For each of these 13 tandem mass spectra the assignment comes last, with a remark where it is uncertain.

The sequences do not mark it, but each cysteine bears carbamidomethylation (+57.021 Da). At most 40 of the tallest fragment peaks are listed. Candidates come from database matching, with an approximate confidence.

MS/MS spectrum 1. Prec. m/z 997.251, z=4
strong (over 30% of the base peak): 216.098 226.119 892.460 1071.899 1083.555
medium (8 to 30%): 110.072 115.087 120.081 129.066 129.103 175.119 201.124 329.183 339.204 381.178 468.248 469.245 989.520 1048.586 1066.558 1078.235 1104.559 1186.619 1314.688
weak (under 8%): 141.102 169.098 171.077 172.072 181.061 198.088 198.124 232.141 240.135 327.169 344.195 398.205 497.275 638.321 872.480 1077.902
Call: TNLSASVPTLASERPLT[+79.9663]PGLDSRPEPVEPQFVNTQR at M+2 (very low) or TNLSAS[+79.9663]VPTLASERPLTPGLDSRPEPVEPQFVNTQR at M+2 (very low) or TNLSASVPTLAS[+79.9663]ERPLTPGLDSRPEPVEPQFVNTQR at M+2 (very low) or TNLS[+79.9663]ASVPTLASERPLTPGLDSRPEPVEPQFVNTQR at M+2 (very low)
Fragment assignments under the best match:
- y1 +R, 175.119
- y7, 892.460
- y8 +P, 989.520
- y11 +PVE, 1314.688
- y19++, 1083.555
- y29+++, 1104.559
- b2 +TN, 216.098
- b3 +L, 329.183
- b2-H2O, 198.088
- b4-H2O, 398.205
- b5-H2O, 469.245
- internal PQ-CO, 198.124
- internal LS, 201.124
- internal PQ, 226.119
- Imm-F, 120.081

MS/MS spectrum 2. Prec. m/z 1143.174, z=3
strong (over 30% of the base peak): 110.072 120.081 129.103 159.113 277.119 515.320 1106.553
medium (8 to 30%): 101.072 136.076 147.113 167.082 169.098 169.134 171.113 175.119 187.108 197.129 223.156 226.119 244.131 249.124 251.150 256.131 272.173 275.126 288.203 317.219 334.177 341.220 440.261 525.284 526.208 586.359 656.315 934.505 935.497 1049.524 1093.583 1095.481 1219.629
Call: SVFEES[+79.9663]PPGGRSDYDDEFLLGDGYQAPTGLK at M+1 (medium) or SVFEESPPGGRS[+79.9663]DYDDEFLLGDGYQAPTGLK at M+1 (very low)
Fragment assignments under the best match:
- y1 +K, 147.113
- y3 +GL, 317.219
- y3++, 159.113
- y5 +PT, 515.320
- y6 +A, 586.359
- y9 +GYQ, 934.505
- y10 +D, 1049.524
- y11 +G, 1106.553
- y12 +L, 1219.629
- b2 +SV, 187.108
- b3 +F, 334.177
- y1-H2O, 129.103
- b2-H2O, 169.098
- internal LG, 171.113
- internal FE-CO, 249.124
- internal PTG, 256.131
- internal FE, 277.119
- Imm-Q, 101.072
- Imm-F, 120.081
- Imm-Y, 136.076

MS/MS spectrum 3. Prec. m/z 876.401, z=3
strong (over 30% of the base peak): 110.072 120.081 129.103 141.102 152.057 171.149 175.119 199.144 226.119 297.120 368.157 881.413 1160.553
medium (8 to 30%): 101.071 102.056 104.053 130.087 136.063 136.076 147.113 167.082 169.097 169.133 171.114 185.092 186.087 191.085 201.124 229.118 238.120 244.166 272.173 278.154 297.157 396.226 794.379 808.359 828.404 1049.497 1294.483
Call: VVETANQHLSAMQS[+79.9663]PASSNSSPFR at M+2 (low) or VVETANQHLS[+79.9663]AMQSPASSNSSPFR at M+2 (very low)
Fragment assignments under the best match:
- y1 +R, 175.119
- y5++, 297.157
- y7 +SN, 794.379
- y8 +S, 881.413
- y10 +PA, 1049.497
- b2 +VV, 199.144
- a2, 171.149
- Imm-Q, 101.071
- Imm-E, 102.056
- Imm-M, 104.053
- Imm-H, 110.072
- Imm-F, 120.081

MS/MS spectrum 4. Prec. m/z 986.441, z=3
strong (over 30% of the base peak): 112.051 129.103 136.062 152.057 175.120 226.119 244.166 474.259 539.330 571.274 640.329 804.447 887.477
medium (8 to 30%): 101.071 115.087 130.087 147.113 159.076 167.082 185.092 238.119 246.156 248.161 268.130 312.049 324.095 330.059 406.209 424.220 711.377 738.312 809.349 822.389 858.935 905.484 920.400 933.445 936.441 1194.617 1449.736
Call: TGGPQTTSPAAQSTASAS[+79.9663]PQIQAPS[+79.9663]PETK at M+1 (very low) or TGGPQTTS[+79.9663]PAAQSTASASPQIQAPS[+79.9663]PETK at M+1 (very low) or TGGPQTTSPAAQSTAS[+79.9663]ASPQIQAPS[+79.9663]PETK at M+1 (very low)
Fragment assignments under the best match:
- y1 +K, 147.113
- y2 +T, 248.161
- y4 +PE, 474.259
- y6 +PS[+79.9663], 738.312
- y7 +A, 809.349
- b2 +TG, 159.076
- y1-H2O, 129.103
- y1-NH3, 130.087
- y6-H3PO4, 640.329
- y7-H3PO4, 711.377
- Imm-Q, 101.071

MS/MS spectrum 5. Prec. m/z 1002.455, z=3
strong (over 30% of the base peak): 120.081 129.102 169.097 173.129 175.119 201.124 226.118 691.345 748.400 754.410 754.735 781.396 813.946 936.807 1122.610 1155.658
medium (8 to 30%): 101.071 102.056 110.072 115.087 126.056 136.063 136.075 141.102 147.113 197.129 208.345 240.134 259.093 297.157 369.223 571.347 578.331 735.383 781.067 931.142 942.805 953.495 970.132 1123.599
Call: DTSFDGPAS[+79.9663]PRS[+79.9663]PMSRPPPLPPTSPPR at M+1 (very low) or DTS[+79.9663]FDGPASPRS[+79.9663]PMSRPPPLPPTSPPR at M+1 (very low) or DT[+79.9663]SFDGPASPRS[+79.9663]PMSRPPPLPPTSPPR at M+1 (very low)
Fragment assignments under the best match:
- y1 +R, 175.119
- y3 +PP, 369.223
- y11, 1155.658
- y11++, 578.331
- y15++, 813.946
- internal GPA, 226.118
- Imm-F, 120.081

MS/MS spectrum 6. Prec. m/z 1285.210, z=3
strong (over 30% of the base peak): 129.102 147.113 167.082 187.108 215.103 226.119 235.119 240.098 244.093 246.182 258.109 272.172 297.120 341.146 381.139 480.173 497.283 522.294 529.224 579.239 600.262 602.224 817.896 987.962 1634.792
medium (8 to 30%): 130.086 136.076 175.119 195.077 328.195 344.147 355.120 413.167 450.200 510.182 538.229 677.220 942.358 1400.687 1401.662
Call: DVEQGAPS[+79.9663]PGEEPQM[+15.9949]NDPQDPHSSGLNQYEFEVK at M+2 (fairly high)
Fragment assignments:
- y1 +K, 147.113
- y2 +V, 246.182
- y4 +FE, 522.294
- y12, 1400.687
- y14 +PH, 1634.792
- y14++, 817.896
- y17++ +PQD, 987.962
- b2 +DV, 215.103
- b3 +E, 344.147
- b5 +QG, 529.224
- b6 +A, 600.262
- y1-H2O, 129.102
- y1-NH3, 130.086
- a2, 187.108
- internal GAP, 226.119
- internal DPQ, 341.146
- internal PGEE, 413.167
- internal PQM[+15.9949]ND, 602.224
- internal PS[+79.9663]PGEE, 677.220
- Imm-Y, 136.076

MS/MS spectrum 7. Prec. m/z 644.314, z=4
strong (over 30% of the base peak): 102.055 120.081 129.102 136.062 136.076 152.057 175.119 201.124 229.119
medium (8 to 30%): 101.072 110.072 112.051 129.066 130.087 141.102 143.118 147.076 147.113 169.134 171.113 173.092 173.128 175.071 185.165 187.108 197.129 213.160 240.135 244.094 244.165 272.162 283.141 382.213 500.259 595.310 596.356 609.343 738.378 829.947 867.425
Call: unidentified

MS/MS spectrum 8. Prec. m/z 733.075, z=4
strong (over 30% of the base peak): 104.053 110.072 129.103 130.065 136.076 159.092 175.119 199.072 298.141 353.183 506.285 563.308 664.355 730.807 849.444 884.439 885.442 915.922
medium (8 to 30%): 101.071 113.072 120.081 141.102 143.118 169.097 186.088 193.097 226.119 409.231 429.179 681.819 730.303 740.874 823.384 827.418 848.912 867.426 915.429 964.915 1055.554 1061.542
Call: ESVMALGMEWTN[+0.9840]GRHS[+79.9663]PDAFANLSAR at M+1 (low)
Fragment assignments:
- y1 +R, 175.119
- y8, 849.444
- y10 +PD, 1061.542
- y14-H3PO4++, 740.874
- y16-H3PO4++, 848.912
- b2-H2O, 199.072
- b3-H2O, 298.141
- b4-H2O, 429.179
- Imm-M, 104.053
- Imm-H, 110.072
- Imm-F, 120.081
- Imm-W, 159.092

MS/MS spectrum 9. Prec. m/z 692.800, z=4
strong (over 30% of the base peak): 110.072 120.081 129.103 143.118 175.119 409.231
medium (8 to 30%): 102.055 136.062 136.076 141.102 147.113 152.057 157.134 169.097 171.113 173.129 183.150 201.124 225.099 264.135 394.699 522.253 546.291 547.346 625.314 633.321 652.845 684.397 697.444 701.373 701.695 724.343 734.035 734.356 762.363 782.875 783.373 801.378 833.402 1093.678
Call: GLGSSHGQTLS[+79.9663]PGGSS[+79.9663]HNLAESHPHR at M+1 (very low) or GLGSSHGQTLS[+79.9663]PGGS[+79.9663]SHNLAESHPHR at M+1 (very low) or GLGSSHGQT[+79.9663]LSPGGSS[+79.9663]HNLAESHPHR at M+1 (very low) or GLGSSHGQT[+79.9663]LSPGGS[+79.9663]SHNLAESHPHR at M+1 (very low)
Fragment assignments under the best match:
- y1 +R, 175.119
- y3 +PH, 409.231
- y4 +H, 546.291
- y5 +S, 633.321
- y6 +E, 762.363
- y7 +A, 833.402
- b2 +GL, 171.113
- b8, 724.343
- y9-NH3++, 522.253
- y15-H3PO4++, 782.875
- a2, 143.118
- internal SH, 225.099
- Imm-E, 102.055
- Imm-H, 110.072
- y15-H3PO4++ isotope, 783.373

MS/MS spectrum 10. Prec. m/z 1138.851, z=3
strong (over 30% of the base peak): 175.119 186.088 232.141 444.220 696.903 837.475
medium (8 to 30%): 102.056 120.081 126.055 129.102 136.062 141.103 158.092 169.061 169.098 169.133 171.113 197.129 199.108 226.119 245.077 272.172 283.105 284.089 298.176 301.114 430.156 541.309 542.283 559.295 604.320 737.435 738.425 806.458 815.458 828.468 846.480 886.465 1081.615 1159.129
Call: NADEMGDS[+79.9663]VSDLSQLPTT[+79.9663]PTISTRPGPTPLR at M+1 (medium) or NADEMGDSVS[+79.9663]DLSQLPTT[+79.9663]PTISTRPGPTPLR at M+1 (very low) or NADEMGDSVSDLS[+79.9663]QLPTT[+79.9663]PTISTRPGPTPLR at M+1 (very low)
Fragment assignments under the best match:
- y1 +R, 175.119
- y7, 737.435
- y10 +STR, 1081.615
- y10++, 541.309
- y13++ +PTI, 696.903
- y16++ +PTT[+79.9663], 886.465
- b2 +NA, 186.088
- b3 +D, 301.114
- b4 +E, 430.156
- y14-H3PO4++, 738.425
- y16-H3PO4++, 837.475
- y22-H3PO4++, 1159.129
- b2-NH3, 169.061
- b3-H2O, 283.105
- b3-NH3, 284.089
- a2, 158.092
- internal PT-CO, 171.113
- internal PT, 199.108
- internal DE, 245.077
- Imm-E, 102.056

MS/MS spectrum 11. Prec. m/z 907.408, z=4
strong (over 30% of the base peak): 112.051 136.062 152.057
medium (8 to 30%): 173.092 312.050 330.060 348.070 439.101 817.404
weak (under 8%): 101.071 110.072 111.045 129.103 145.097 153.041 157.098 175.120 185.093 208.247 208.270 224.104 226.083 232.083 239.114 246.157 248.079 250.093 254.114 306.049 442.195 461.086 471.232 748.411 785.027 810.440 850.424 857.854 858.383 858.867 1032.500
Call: TAT[+79.9663]PSEQPSASKTHLS[+79.9663]EKEPAQQSQPTQEQSK at M+1 (very low) or TAT[+79.9663]PSEQPSAS[+79.9663]KTHLSEKEPAQQSQPTQEQSK at M+1 (very low) or TAT[+79.9663]PSEQPS[+79.9663]ASKTHLSEKEPAQQSQPTQEQSK at M+1 (very low) or TAT[+79.9663]PS[+79.9663]EQPSASKTHLSEKEPAQQSQPTQEQSK at M+1 (very low)
Fragment assignments under the best match:
- y7, 817.404
- y9 +SQ, 1032.500
- b2 +TA, 173.092
- y1-H2O, 129.103
- a2, 145.097
- Imm-Q, 101.071
- Imm-H, 110.072

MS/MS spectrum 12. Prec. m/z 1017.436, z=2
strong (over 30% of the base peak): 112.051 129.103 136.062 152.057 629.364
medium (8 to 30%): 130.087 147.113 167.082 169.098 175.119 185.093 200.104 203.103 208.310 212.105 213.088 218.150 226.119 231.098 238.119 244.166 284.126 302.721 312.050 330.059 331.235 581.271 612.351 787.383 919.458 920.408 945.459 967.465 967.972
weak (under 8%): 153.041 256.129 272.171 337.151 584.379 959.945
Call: TEETATS[+79.9663]AHLTT[+79.9663]PGGSLAK at M+2 (very low) or TEET[+79.9663]ATSAHLTT[+79.9663]PGGSLAK at M+2 (very low) or TEETATSAHLT[+79.9663]T[+79.9663]PGGSLAK at M+2 (very low) or TEETAT[+79.9663]SAHLTT[+79.9663]PGGSLAK at M+2 (very low)
Fragment assignments under the best match:
- y1 +K, 147.113
- y2 +A, 218.150
- y3 +L, 331.235
- y7, 629.364
- b2 +TE, 231.098
- y1-H2O, 129.103
- y1-NH3, 130.087
- b2-H2O, 213.088
- a2, 203.103

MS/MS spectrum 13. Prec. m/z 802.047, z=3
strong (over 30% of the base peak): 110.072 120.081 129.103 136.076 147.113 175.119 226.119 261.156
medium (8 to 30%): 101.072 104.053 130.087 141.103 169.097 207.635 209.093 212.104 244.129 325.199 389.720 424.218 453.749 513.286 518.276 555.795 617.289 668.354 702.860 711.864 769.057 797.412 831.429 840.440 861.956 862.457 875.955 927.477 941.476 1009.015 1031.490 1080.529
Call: RGRPLS[+79.9663]EQFGPGASVASAMYNK at M+1 (high)
Fragment assignments:
- y1 +K, 147.113
- y2 +N, 261.156
- y3 +Y, 424.218
- y1-H2O, 129.103
- y1-NH3, 130.087
- y2-NH3, 244.129
- y11-H2O, 1080.529
- b6-H3PO4++, 325.199
- b7-H3PO4++, 389.720
- b8-H3PO4++, 453.749
- b10-H3PO4++, 555.795
- b13-H3PO4++, 668.354
- b14-H3PO4++, 711.864
- b17-H3PO4++, 840.440
- b18-H3PO4++, 875.955
- b19-H3PO4++, 941.476
- parent-H3PO4+++, 769.057
- internal GPG, 212.104
- internal PGA, 226.119
- Imm-Q, 101.072
- Imm-M, 104.053
- Imm-F, 120.081
- Imm-Y, 136.076

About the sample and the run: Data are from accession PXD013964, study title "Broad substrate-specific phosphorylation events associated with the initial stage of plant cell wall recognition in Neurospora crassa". Derived from Neurospora crassa. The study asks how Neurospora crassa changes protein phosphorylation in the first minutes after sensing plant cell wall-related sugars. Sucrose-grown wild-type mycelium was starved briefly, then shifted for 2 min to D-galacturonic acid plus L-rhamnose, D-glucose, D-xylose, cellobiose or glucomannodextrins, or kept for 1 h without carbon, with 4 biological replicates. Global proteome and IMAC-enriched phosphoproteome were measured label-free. enzyme=trypsin. Run on Q Exactive.